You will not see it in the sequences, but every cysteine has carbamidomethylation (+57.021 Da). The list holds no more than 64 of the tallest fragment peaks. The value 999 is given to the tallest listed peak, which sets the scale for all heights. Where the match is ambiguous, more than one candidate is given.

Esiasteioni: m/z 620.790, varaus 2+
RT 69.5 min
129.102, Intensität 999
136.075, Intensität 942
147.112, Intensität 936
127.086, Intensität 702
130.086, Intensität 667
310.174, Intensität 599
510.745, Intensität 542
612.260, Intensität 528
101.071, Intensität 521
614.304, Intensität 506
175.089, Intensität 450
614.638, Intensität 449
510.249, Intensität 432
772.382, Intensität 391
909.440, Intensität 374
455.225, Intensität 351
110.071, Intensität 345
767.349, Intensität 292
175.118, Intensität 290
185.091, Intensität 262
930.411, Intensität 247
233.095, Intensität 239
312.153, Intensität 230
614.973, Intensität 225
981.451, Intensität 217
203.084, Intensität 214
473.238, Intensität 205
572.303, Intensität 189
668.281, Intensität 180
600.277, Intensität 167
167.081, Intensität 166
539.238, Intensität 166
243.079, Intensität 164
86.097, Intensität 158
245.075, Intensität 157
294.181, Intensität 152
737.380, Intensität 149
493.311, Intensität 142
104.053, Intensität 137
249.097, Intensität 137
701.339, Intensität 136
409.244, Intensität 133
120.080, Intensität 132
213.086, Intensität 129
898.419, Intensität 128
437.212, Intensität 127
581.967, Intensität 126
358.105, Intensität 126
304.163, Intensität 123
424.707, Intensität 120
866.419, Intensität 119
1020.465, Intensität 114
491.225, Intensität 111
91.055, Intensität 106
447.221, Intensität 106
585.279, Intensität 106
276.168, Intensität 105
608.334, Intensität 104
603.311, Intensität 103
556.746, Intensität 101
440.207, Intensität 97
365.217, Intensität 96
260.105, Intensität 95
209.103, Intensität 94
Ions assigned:
129.102 → y(1)-H2O
136.075 → Y immonium
147.112 → y(1)
130.086 → y(1)-NH3
310.174 → y(2)
510.745 → y(8)-NH3(2+)
101.071 → Q immonium
175.089 → a(2)
510.249 → y(8)-H2O(2+)
772.382 → y(6)
909.440 → y(7)
455.225 → y(7)(2+)
110.071 → H immonium
767.349 → b(7)
930.411 → b(8)
203.084 → b(2)
473.238 → y(3)
572.303 → y(4)
668.281 → b(6)
539.238 → b(5)
104.053 → M immonium
701.339 → y(5)
437.212 → HAEV internal
1020.465 → y(8)-NH3
260.105 → MQ internal
209.103 → HA internal
Leading candidate: AMQHAEVYYK as its M+1 isotope (prob. 0.90)
PTMs: none | Chemical formula: C56H82N14O16S | Calculated mass: 1238.5754 Da | Backbone bonds with an ion: 8 of 9 | Taxon: Homo sapiens | Measured neutral mass: 1239.565 Da (M+1 peak)

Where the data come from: This one is from Homo sapiens. The method of fragmentation was HCD.